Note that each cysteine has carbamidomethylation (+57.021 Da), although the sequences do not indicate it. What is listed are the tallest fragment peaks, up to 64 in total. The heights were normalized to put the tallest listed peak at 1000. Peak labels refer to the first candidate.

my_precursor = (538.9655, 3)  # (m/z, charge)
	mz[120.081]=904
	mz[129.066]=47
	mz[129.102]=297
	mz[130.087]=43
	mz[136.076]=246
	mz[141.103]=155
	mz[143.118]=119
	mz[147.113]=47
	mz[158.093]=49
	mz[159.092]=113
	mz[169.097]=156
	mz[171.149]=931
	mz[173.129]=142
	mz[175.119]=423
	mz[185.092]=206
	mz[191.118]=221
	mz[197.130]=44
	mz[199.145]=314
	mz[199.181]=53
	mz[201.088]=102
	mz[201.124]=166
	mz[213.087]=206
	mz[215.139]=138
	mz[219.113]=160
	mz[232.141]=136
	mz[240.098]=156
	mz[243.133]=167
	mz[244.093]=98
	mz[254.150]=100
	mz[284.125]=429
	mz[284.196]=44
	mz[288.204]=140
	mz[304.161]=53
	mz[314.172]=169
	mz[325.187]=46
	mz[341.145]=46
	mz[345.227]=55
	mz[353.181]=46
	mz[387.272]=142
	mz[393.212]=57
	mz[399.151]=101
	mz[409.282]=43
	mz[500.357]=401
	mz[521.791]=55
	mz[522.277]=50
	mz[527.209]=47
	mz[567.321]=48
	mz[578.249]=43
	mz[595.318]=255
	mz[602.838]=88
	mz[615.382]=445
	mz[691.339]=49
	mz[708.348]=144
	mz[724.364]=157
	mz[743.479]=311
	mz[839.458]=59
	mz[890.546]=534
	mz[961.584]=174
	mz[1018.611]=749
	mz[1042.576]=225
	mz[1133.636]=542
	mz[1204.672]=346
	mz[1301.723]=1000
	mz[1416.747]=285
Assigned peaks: {"175.119": "y1", "288.204": "y2", "387.272": "y3", "500.357": "y4", "615.382": "y5", "743.479": "y6", "890.546": "y7", "961.584": "y8", "1018.611": "y9", "1133.636": "y10", "567.321": "y10 2+", "1204.672": "y11", "602.838": "y11 2+", "1301.723": "y12", "1416.747": "y13", "199.145": "b2", "314.172": "b3", "158.093": "y1-NH3", "393.212": "b4-H2O", "171.149": "a2", "129.066": "internal GA", "141.103": "internal PA-CO", "169.097": "internal PA", "185.092": "internal DP-CO", "191.118": "internal AF-CO", "213.087": "internal DP", "219.113": "internal AF", "244.093": "internal ADG", "284.125": "internal DPA", "341.145": "internal PADG", "399.151": "internal DPAD", "120.081": "Imm-F"}
Match: VVDPADGAFKDIVIR, secure, 99%
Theoretical neutral mass: 1613.8777 Da; Precursor error: -1.9 ppm; Intensity explained: 74%; Bond coverage: 13 of 14; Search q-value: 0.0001; Protein match: 3-hydroxyanthranilate 3,4-dioxygenase (BNA1, A0A2J8FR00); Residues: 67-81; Species: Verticillium dahliae; Observed mass: 1613.875 Da; Order not shown by the fragments: none

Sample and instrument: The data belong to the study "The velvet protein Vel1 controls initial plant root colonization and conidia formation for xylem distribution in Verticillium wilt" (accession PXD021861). organism=Verticillium dahliae JR2. Sample conditions: strain: JR2; material: mycelium; medium: potato dextrose medium; time: 72 h growth; extract: GFP-Trap affinity pull-down. The peptides result from digestion with trypsin. The instrument in this experiment was Q Exactive HF. Fragment peaks have been charge-reduced to 1+ wherever their charge could be determined.